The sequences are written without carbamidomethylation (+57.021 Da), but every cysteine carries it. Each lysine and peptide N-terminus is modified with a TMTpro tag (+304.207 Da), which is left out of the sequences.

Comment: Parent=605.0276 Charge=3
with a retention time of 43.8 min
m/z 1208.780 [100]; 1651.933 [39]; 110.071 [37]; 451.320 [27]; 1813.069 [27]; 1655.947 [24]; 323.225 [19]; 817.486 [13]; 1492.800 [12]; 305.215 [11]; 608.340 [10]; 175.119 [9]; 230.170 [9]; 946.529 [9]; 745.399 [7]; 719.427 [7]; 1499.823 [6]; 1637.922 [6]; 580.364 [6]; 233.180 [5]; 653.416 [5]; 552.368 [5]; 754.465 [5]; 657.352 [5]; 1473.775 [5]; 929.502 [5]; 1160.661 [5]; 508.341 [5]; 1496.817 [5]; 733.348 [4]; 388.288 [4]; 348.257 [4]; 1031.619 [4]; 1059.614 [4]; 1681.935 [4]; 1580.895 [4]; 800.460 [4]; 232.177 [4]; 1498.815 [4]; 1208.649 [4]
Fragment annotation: [(305.215, "intact tag"), (451.320, "y1"), (552.368, "y2"), (653.416, "y3"), (754.465, "y4"), (800.460, "b4-17"), (817.486, "b4"), (929.502, "b5-17"), (946.529, "b5"), (1031.619, "a6"), (1059.614, "b6"), (1160.661, "b7"), (1813.069, "precursor")]
Proposed sequence: RLQDELTTTK, 99%
PTMs: only the fixed ones
Precursor error: +0.4 ppm
Matched intensity: 26%
Cleavages seen: 6 of 9
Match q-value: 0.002
Source protein: Protein phosphatase 1 regulatory subunit 21 (Ppp1r21, F1LYZ8)
Cleavage: one end was not made by the enzyme
Residues whose order the peaks leave open: R1-D4

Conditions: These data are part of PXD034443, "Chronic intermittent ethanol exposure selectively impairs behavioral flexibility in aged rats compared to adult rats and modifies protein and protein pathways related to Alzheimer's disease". Sample source (organism): Rattus norvegicus. The sample: material: hippocampus; time: aged (70 weeks old at start); tmt mix: ethanol gavage and water gavage rats; fraction: 2. Digestion protease: trypsin. The measurements were made on Q Exactive HF.